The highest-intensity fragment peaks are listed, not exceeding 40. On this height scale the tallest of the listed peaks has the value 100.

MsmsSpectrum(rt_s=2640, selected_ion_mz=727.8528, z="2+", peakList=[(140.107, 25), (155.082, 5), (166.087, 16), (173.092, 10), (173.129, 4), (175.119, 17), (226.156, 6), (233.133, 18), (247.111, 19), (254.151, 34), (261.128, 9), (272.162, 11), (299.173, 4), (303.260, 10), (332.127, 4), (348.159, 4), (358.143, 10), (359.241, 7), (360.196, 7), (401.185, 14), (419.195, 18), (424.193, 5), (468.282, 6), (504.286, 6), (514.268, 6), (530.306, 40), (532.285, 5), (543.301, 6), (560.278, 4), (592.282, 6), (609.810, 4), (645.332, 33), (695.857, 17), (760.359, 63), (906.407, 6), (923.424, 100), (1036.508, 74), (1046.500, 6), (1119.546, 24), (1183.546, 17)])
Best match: ATVM[+15.9949]LYDDGNK[+56.0262]R (0.90)
PTMs: oxidation on M4 and propionylation on K11 | Elemental formula: C61H99N17O22S | Monoisotopic mass: 1453.6871 Da | Precursor error: +2.7 ppm | Share of listed intensity explained: 84% | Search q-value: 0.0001 | Protein's organism: Homo sapiens | Order not fixed by the main ion series: A1-T2, G9-N10
Peak labels:
923.424: y7
1036.508: y8
760.359: y6
530.306: y4
254.151: b3-H2O
645.332: y5
1119.546: y9-CH4SO
247.111: VM[+15.9949] internal
419.195: b4
233.133: M[+15.9949]L-CO internal
695.857: prec-CH4SO^2
1183.546: y9
175.119: y1
401.185: b4-H2O
272.162: b3
173.092: b2
261.128: M[+15.9949]L internal
359.241: y2
360.196: VM[+15.9949]L internal
504.286: a5
468.282: b5-CH4SO
514.268: b5-H2O
424.193: M[+15.9949]LY internal
532.285: b5
155.082: b2-H2O
348.159: TVM[+15.9949] internal
299.173: NK[+56.0262] internal

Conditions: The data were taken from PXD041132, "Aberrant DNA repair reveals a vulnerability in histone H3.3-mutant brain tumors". Sample organism: Homo sapiens. The sample: strain: U2OS; material: cells (histone gel bands from total extract). The proteins were cleaved with trypsin. Instrument: Q Exactive HF; fragmentation: HCD.